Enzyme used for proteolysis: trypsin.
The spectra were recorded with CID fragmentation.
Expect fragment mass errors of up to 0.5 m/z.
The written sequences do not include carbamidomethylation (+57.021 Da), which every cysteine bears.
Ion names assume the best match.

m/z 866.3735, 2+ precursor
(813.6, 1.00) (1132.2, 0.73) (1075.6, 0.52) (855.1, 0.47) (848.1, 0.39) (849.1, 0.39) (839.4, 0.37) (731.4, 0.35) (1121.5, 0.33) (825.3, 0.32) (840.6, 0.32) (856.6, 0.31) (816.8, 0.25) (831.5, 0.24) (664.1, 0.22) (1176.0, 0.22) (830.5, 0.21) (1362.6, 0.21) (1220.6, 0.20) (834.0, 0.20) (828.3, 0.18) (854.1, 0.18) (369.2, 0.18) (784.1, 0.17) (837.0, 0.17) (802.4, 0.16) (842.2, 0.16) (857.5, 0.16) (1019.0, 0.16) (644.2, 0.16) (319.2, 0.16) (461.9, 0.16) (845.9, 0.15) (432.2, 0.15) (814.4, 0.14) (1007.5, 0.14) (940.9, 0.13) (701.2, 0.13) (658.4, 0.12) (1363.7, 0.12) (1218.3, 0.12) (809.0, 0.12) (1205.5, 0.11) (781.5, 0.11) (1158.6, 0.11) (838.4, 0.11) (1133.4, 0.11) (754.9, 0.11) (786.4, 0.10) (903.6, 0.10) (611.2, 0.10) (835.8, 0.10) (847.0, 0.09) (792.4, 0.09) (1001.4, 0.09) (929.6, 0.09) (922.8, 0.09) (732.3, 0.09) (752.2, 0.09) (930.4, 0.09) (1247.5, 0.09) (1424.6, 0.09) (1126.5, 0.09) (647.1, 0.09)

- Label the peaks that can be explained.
  432.2 is y4, 644.2 is y6 +PD, 731.4 is y7 +S, 1007.5 is y9 +FE, 1121.5 is y10 +N, 1220.6 is y11 +V, 1424.6 is y13 +GF, 786.4 is y14 2+ +F, 611.2 is b5, 1001.4 is b8 +NFE, 732.3 is y7 isotope

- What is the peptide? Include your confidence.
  {"CFGFVNFESPDDAAR": "99%"}

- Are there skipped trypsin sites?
  Count: 0.

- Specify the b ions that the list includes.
  b5 and b8.

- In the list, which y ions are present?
  y4, y6, y7, y9, y10, y11, y13 and y14.

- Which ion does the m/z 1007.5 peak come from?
  The peak at m/z 1007.5 is assigned to y9, which represents the last 9 residues (FESPDDAAR), charge 1+.